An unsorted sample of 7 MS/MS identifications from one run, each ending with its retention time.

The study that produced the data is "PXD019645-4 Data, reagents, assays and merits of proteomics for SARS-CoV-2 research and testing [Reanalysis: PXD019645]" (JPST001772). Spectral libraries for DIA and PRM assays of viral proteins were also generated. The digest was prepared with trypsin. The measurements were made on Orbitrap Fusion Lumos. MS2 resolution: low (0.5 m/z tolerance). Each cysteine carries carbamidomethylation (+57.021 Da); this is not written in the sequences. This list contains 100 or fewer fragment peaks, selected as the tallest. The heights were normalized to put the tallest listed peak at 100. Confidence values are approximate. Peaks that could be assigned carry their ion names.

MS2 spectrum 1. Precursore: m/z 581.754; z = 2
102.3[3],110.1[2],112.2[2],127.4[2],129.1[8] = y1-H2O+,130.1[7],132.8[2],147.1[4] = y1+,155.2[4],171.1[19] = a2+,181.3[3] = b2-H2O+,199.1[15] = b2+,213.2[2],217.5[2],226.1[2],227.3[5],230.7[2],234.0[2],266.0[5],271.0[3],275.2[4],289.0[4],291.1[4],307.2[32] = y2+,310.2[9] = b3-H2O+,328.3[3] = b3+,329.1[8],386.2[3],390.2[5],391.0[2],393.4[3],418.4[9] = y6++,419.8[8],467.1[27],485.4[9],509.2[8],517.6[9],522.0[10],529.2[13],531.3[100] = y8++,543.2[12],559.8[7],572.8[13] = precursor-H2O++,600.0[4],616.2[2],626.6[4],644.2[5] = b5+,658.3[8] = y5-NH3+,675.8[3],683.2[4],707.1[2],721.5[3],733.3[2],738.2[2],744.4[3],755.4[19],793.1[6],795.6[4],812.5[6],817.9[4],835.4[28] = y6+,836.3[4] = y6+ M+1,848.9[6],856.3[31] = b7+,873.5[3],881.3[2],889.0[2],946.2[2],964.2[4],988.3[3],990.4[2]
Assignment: TPECRPDCK
Confidence: confident
Eluted at 2.3 min

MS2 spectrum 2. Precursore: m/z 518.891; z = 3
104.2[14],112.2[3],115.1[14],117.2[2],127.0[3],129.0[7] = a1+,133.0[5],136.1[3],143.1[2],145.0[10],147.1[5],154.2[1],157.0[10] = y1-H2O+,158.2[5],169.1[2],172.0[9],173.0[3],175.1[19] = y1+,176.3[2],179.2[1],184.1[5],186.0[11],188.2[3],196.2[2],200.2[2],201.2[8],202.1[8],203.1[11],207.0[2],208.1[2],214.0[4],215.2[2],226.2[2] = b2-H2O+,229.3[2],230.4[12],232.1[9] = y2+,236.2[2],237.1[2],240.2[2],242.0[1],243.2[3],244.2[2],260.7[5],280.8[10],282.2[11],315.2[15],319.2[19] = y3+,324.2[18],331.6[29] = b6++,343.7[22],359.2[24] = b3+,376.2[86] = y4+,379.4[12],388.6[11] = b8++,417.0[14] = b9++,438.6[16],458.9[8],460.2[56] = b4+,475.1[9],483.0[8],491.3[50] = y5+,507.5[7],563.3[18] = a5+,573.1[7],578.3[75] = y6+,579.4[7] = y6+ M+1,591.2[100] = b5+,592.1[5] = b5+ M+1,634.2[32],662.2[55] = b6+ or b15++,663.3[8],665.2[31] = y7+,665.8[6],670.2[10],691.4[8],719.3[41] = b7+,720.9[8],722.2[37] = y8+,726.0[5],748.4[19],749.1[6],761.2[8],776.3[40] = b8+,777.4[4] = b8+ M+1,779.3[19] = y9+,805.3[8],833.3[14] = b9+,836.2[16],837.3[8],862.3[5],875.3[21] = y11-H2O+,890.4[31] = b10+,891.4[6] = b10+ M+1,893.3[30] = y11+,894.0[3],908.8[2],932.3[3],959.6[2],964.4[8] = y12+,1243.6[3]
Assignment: RSDTMAGGGGSSDGSGR
Confidence: confident
Eluted at 2.4 min

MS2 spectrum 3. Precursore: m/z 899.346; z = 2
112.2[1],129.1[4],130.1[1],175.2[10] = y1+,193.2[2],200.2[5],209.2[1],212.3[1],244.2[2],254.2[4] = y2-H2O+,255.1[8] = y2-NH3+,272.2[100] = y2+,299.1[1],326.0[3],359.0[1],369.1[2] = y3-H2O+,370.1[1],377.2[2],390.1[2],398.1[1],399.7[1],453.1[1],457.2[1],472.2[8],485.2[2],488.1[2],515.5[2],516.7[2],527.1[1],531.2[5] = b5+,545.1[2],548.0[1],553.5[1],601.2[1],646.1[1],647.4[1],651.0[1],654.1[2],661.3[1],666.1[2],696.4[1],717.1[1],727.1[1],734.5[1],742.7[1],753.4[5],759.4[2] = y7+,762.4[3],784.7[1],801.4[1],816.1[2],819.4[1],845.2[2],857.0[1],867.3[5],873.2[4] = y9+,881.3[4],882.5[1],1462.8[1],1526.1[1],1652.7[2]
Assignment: KDDGDSM[+15.9949]CGGPGMSDPR
Confidence: confident
Eluted at 4.1 min

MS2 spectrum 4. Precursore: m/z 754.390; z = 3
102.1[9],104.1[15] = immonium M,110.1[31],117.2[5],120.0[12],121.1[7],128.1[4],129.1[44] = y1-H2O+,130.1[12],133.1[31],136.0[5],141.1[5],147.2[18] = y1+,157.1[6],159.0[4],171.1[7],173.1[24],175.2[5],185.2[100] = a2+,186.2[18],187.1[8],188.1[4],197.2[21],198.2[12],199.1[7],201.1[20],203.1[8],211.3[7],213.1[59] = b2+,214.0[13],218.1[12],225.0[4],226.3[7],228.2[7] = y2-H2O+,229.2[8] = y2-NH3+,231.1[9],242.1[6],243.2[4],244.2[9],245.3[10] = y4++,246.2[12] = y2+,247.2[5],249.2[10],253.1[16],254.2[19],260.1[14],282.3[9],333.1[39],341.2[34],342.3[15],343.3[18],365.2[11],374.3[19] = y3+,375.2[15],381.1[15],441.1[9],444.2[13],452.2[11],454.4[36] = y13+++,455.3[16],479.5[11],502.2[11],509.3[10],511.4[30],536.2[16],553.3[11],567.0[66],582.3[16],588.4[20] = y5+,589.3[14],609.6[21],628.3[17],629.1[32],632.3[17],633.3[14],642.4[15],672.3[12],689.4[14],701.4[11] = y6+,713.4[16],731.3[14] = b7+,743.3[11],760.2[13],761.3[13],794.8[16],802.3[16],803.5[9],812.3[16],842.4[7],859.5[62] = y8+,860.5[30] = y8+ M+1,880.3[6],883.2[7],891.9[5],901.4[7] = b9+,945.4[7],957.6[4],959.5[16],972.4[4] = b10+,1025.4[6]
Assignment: LVCGDEGLGAMAEVGTIVDKVK
Confidence: confident
Eluted at 14.0 min

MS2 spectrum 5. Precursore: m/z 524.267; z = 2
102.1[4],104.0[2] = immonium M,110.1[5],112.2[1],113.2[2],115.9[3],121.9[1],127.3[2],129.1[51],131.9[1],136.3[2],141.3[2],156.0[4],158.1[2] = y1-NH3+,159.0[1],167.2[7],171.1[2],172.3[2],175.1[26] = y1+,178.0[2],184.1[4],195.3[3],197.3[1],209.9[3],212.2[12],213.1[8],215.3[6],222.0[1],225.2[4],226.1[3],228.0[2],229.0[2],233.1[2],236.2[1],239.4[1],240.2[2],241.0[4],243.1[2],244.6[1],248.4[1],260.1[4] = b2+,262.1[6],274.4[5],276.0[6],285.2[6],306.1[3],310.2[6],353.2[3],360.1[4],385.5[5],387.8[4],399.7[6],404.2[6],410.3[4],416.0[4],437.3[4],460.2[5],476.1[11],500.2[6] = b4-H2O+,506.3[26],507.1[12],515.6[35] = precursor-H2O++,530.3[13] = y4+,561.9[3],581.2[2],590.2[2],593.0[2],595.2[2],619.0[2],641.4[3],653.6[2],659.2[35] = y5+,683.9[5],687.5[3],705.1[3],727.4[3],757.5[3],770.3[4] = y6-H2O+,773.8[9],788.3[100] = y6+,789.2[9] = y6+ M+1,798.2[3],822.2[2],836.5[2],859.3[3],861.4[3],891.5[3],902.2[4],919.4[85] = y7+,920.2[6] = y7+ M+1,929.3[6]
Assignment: KMEEQQVR
Confidence: confident
Eluted at 2.5 min

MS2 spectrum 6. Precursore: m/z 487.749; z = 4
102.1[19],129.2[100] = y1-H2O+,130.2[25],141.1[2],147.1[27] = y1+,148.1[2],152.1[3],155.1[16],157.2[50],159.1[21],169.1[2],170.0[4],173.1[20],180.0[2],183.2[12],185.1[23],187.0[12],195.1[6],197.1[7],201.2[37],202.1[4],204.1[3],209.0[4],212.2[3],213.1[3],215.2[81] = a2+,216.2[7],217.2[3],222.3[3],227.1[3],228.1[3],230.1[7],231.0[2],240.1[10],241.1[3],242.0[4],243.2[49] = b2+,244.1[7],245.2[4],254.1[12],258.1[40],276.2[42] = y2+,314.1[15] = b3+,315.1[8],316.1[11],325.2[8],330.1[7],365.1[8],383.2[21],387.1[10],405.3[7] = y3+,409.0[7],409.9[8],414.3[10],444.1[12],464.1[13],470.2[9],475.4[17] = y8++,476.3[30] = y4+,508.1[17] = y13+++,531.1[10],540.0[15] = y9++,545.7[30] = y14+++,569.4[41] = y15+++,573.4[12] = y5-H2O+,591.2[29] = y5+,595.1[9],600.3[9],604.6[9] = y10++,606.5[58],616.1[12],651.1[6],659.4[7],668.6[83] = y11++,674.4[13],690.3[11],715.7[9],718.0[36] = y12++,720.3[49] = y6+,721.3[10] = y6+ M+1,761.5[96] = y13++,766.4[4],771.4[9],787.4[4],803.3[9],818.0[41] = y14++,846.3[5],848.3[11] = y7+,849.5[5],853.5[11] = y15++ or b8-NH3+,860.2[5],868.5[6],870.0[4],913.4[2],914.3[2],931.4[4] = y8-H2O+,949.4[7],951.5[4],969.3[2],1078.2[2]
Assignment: LEALSVKEETKEDAEEK
Confidence: confident
Eluted at 5.5 min

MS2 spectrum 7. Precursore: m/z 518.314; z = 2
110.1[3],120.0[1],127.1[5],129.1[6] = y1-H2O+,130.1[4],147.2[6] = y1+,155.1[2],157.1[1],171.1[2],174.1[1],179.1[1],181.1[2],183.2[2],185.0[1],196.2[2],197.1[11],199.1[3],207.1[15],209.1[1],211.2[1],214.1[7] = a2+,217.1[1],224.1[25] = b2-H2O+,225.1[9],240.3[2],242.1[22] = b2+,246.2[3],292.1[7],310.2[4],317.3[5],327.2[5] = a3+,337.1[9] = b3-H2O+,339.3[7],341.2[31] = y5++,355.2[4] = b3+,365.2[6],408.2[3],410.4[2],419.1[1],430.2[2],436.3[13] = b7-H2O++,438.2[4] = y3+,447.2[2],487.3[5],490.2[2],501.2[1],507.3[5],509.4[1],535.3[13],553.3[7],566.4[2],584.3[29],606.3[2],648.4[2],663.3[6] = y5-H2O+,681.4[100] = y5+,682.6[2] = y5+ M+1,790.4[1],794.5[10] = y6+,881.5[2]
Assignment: KLIDKYQK
Confidence: fairly confident
Eluted at 11.0 min